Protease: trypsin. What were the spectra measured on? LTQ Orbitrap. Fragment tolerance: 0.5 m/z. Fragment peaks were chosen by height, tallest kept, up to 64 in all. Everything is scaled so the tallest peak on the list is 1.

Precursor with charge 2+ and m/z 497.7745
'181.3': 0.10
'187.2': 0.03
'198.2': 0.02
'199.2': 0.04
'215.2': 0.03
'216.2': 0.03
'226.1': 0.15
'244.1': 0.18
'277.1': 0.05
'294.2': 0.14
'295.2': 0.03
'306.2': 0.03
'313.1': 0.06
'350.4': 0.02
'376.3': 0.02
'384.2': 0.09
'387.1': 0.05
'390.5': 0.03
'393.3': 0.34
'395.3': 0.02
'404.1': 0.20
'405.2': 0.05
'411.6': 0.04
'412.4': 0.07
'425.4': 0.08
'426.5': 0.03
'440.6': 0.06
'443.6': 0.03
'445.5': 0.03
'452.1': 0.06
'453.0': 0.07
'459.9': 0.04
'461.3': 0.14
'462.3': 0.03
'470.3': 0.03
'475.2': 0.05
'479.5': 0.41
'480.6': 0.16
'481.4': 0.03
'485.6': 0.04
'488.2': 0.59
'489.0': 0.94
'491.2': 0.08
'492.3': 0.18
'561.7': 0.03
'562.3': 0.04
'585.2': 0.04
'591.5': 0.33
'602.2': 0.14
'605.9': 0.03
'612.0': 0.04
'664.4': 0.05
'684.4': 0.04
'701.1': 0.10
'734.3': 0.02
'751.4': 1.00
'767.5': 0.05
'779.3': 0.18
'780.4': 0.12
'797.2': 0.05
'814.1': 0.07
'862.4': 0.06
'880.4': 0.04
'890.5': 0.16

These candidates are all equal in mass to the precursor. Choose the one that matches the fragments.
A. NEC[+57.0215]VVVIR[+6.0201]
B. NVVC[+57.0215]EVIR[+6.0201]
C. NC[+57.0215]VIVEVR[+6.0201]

The peptide is NEC[+57.0215]VVVIR[+6.0201] (A). A count of matched b and y ions gives 14 for A, 9 for B and 4 for C.

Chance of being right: 99%
Ion assignments:
751.4 y6
489.0 parent-H2O++
393.3 y3
591.5 y5
404.1 b3
492.3 y4
244.1 b2
226.1 b2-H2O
602.2 b5
294.2 y2
181.3 y1
862.4 y7-H2O
405.2 b3 isotope
277.1 y2-NH3
387.1 b3-NH3
880.4 y7
585.2 b5-NH3